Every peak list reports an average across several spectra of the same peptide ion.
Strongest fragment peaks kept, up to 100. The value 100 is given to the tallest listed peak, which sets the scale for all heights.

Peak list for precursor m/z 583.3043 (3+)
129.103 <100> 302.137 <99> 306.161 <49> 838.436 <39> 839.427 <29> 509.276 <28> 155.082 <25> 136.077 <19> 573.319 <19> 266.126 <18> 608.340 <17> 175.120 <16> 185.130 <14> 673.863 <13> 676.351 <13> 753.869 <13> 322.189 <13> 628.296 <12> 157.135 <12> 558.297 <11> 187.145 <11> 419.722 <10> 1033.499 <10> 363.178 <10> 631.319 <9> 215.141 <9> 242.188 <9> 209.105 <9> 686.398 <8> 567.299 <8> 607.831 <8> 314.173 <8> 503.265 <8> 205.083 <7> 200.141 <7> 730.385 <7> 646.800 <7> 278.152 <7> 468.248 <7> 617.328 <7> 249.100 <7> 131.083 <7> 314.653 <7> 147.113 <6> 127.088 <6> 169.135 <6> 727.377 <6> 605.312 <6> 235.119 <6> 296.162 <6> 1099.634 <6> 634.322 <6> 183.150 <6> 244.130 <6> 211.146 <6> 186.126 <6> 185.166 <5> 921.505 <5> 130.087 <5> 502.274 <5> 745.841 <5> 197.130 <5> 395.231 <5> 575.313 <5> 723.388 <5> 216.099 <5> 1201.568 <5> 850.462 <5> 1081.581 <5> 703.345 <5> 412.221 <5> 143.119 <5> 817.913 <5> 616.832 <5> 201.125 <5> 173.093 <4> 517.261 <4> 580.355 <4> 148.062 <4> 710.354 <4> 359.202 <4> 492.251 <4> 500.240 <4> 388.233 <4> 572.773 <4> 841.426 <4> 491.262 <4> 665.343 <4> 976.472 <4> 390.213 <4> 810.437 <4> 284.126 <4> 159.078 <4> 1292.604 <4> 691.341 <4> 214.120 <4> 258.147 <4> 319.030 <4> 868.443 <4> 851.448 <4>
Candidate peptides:
  IKTLMQGHYAALDMR (confidence 99%)
PTMs: none; Chemical formula: C76H126N22O21S2; Calculated monoisotopic mass: 1746.8909 Da; Intensity explained: 20%
Peak assignments: 175.120 y1; 306.161 y2; 605.312 y5; 676.351 y6; 839.427 y7; 976.472 y8; 1033.499 y9; 1292.604 y11; 646.800 y11²⁺; 703.345 y12²⁺; 753.869 y13²⁺; 817.913 y14²⁺; 242.188 b2; 607.831 b11²⁺; 572.773 y10-NH3²⁺; 136.077 imm. Y

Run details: Biological source: Escherichia coli. Acquired with HCD fragmentation.